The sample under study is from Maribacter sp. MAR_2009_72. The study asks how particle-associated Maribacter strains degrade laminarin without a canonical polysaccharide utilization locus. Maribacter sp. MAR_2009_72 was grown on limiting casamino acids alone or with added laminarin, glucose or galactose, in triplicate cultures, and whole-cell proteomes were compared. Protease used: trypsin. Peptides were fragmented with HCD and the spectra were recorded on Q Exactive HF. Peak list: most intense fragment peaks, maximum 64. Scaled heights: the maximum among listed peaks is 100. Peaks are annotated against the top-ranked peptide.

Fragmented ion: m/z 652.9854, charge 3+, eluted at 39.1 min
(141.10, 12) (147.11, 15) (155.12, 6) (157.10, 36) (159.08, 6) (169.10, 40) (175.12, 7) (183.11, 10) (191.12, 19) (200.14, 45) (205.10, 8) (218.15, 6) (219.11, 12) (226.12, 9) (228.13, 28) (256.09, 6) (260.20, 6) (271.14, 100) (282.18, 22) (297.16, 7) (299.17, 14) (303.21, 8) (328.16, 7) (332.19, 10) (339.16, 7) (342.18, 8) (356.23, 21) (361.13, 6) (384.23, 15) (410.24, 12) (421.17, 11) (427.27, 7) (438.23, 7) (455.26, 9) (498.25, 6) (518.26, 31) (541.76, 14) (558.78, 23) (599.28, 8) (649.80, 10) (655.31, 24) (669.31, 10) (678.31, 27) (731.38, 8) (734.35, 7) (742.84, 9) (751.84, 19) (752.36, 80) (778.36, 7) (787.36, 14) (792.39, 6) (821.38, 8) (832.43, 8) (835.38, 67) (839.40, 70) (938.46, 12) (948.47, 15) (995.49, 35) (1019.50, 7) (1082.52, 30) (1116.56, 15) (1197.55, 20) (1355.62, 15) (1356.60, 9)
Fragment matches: 147.11: y1, 157.10: b2, 159.08: int. GT, 191.12: int. AF-CO, 200.14: y2-H2O, 205.10: int. FG, 218.15: y2, 219.11: int. AF, 228.13: int. NI, 271.14: b3, 299.17: int. NIA, 328.16: y6²⁺, 332.19: y3, 356.23: a4, 361.13: int. GTDS, 384.23: b4, 421.17: int. FGTD, 438.23: b5-NH3, 455.26: b5, 498.25: y10²⁺, 518.26: y5, 541.76: y11²⁺, 599.28: y12²⁺, 649.80: y13²⁺, 655.31: y6, 669.31: y14-H2O²⁺, 678.31: y14²⁺, 742.84: y15-H2O²⁺, 751.84: y15²⁺, 752.36: y7, 778.36: y16-H2O²⁺, 787.36: y16²⁺, 821.38: y8-H2O, 835.38: y17-NH3²⁺, 839.40: y8, 938.46: y9, 995.49: y10, 1082.52: y11, 1197.55: y12, 1355.62: y14
Candidates, best first:
#1 GVNIAFGTDSGVSPHGENAK (prob. 99%)
Modified residues: none | Elemental formula: C83H129N25O30 | Precursor mass error: +0.3 ppm | Cleavages seen: 17 of 19 | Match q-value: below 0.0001 | Observed mass: 1955.934 Da